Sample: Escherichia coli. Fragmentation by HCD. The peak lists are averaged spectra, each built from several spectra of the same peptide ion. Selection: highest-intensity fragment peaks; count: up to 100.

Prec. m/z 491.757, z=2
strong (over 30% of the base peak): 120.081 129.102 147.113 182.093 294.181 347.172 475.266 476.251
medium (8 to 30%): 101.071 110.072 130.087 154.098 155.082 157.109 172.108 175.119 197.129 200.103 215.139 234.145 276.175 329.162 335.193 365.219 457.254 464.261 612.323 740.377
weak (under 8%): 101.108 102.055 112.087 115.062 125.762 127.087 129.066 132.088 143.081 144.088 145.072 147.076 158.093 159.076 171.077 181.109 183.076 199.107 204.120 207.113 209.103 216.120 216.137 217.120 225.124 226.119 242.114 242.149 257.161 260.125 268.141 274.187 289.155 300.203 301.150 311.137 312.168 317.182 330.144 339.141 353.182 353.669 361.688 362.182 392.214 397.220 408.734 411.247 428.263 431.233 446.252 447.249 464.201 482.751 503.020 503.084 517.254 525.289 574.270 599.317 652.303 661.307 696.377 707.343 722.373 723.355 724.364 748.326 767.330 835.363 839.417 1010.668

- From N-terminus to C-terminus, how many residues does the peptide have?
  Length: 8 residues.

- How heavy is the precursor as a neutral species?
  The value is 981.499 Da, the product of (m/z − 1.00728) and 2.

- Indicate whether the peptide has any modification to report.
  No modification to report.

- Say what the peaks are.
  175.12 y(1); 274.19 y(2); 411.25 y(3); 525.29 y(4); 612.32 y(5); 740.38 y(6); 157.11 y(1)-H2O; 158.09 y(1)-NH3; 257.16 y(2)-NH3; 722.37 y(6)-H2O; 723.36 y(6)-NH3; 361.69 y(6)-H2O++; 362.18 y(6)-NH3++; 225.12 b(2)-H2O; 353.18 b(3)-H2O; 102.06 a(1); 215.14 a(2); 482.75 parent-H2O++; 101.07 imm Q; 110.07 imm H; 112.09 imm R-NH3

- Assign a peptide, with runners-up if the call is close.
  * ELQSNHVR (99%)

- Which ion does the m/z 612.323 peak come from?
  m/z: 612.323 | Ion: y(5) | Description: the last 5 residues (SNHVR), charge 1+